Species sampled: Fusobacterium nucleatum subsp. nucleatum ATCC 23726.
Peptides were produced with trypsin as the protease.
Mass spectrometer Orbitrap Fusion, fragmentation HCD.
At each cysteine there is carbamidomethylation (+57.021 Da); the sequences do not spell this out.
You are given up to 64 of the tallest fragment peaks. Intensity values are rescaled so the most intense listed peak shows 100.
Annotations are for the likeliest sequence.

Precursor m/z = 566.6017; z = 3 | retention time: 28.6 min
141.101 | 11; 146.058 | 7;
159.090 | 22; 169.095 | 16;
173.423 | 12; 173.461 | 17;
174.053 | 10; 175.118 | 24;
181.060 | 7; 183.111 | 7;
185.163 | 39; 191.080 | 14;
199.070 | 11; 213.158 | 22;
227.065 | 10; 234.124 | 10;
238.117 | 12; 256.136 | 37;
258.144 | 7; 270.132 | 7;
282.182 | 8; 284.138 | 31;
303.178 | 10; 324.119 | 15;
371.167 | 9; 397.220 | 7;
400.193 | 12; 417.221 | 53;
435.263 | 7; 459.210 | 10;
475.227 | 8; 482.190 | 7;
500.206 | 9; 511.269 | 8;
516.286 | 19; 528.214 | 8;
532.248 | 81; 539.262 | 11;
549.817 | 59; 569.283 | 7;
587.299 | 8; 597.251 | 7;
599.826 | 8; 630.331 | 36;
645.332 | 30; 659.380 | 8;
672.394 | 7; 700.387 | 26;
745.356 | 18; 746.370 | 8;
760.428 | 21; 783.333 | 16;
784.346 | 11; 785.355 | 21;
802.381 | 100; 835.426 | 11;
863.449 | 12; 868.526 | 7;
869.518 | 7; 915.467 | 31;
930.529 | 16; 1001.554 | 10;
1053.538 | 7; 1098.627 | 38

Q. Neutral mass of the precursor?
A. 1696.783 Da, found by subtracting 1.00728 from the m/z and multiplying the difference by 3.

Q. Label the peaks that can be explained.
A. 175.118 -> y1; 303.178 -> y3; 417.221 -> y4; 516.286 -> y5; 630.331 -> y6; 745.356 -> y7; 802.381 -> y8; 915.467 -> y9; 500.206 -> b5; 597.251 -> b6; 783.333 -> b7; 400.193 -> y4-NH3; 785.355 -> y8-NH3; 227.065 -> b2-H2O; 324.119 -> b3-H2O; 482.190 -> b5-H2O; 539.262 -> PASPW internal; 159.090 -> immonium W

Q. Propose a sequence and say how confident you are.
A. EDPASPWLGDNVNAGR 99%